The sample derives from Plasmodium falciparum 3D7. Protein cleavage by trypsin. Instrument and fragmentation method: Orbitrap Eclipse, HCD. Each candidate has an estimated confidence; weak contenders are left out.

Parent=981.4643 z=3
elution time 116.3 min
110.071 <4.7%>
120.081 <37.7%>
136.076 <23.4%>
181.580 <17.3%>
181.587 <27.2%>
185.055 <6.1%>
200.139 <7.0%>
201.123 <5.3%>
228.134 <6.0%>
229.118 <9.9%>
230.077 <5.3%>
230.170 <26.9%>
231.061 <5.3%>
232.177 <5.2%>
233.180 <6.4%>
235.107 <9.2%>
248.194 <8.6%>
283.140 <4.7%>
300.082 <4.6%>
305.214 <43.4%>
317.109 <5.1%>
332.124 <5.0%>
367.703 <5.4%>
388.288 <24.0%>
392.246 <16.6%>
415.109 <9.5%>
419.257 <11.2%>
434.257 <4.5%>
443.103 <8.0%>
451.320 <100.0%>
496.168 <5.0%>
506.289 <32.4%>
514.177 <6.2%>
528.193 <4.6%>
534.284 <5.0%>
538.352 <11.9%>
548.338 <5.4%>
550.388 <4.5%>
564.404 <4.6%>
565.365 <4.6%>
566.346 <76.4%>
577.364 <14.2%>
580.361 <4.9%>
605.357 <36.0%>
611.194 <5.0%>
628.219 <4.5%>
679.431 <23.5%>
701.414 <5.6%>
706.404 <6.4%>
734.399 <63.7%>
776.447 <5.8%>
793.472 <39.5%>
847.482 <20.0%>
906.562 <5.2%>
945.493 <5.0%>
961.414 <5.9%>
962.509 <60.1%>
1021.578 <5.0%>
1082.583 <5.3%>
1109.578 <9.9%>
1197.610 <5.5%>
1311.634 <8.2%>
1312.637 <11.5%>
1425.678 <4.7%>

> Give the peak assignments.
120.081 [imm F], 200.139 [int(IN-CO)], 201.123 [int(VE-CO)], 228.134 [int(IN)], 229.118 [int(VE)], 230.077 [int(DN)], 231.061 [int(DD)], 235.107 [int(FS)], 305.214 [tag ion], 317.109 [int(SDN)], 392.246 [b1], 451.320 [y1], 506.289 [b2], 548.338 [y2-H2O], 566.346 [y2], 577.364 [a3], 605.357 [b3], 679.431 [y3], 706.404 [a4], 734.399 [b4], 776.447 [y4-NH3], 793.472 [y4], 847.482 [b5], 906.562 [y5], 962.509 [b6], 1021.578 [y6], 1109.578 [b7], 1311.634 [b9], 1312.637 [b9 iso1], 1425.678 [b10]

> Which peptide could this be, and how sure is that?
[+304.2071]-SNVELDFSDNVS[+79.9663]DDDINIDK[+304.2071], probability 98%

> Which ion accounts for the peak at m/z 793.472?
At m/z 793.472: y4, corresponding to the last 4 residues (NIDK), charge 1+.

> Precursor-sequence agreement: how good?
The expected m/z is 981.4648, making the error -0.6 ppm.

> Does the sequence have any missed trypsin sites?
Missed cleavages: none.

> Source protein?
Rhoptry protein (PF3D7_1466900, Q8IKG8), residues 12 to 31.